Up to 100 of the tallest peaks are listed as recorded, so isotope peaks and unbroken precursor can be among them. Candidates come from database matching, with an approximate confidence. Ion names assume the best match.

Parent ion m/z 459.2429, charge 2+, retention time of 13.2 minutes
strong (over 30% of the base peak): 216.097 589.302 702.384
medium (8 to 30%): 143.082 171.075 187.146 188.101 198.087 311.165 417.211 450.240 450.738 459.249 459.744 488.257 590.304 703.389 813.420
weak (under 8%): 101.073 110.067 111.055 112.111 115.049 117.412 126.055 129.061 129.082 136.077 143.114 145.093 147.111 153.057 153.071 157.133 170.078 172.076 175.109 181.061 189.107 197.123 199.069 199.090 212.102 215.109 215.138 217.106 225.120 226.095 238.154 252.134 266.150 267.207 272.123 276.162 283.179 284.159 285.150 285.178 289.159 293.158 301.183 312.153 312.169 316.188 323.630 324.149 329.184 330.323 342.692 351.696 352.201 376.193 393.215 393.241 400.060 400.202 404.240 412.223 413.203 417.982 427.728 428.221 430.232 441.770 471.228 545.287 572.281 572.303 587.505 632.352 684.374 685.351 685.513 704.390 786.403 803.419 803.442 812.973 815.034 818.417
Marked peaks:
imm. Q	101.073
int TI-CO	187.146
a2	188.101
a2 isotope	189.107
b2-H2O	198.087
b2-NH3	199.069
b2-H2O isotope	199.090
int TI	215.138
b2	216.097
y2	289.159
a3	301.183
b3-H2O	311.165
b3-NH3	312.153
b3-H2O isotope	312.169
int TIT	316.188
b3	329.184
y6-H2O++	342.692
y6++	351.696
y7-H2O++	393.215
y3-NH3	400.202
b4-H2O	412.223
b4-NH3	413.203
y3	417.211
b4	430.232
prec-H2O++	450.240
prec-H2O++ isotope	450.738
prec++	459.249
prec++ isotope	459.744
y4-NH3	471.228
y4	488.257
y5-NH3	572.281
y5	589.302
y5 isotope	590.304
y6-H2O	684.374
y6-NH3	685.351
y6	702.384
y6 isotope	703.389
y6 2nd isotope	704.390
y7-NH3	786.403
y7	803.442
ID: NTITAQNR, probability 99%
PTMs: none | Chemical formula: C36H64N14O14 | Monoisotopic mass: 916.4726 Da | Error: -1.5 ppm | Explained intensity: 77% | Bonds covered: 6 of 7 | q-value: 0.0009 | Neutral mass: 916.471 Da

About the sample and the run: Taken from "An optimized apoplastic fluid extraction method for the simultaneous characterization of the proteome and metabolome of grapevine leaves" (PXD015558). The sample was prepared from Vitis vinifera. The study optimises a vacuum-infiltration-centrifugation method to extract apoplastic fluid from grapevine leaves for simultaneous proteome and metabolome profiling. Two cultivars, Trincadeira and Regent, were sampled from clonal plants. Proteins were fractionated by 1D gel and digested in-gel. Sample details: material: leaf apoplastic fluid; extract: apoplastic proteins, methanol/ammonium acetate precipitated, in-gel trypsin digest. Digest: trypsin. Data acquired on TripleTOF 6600.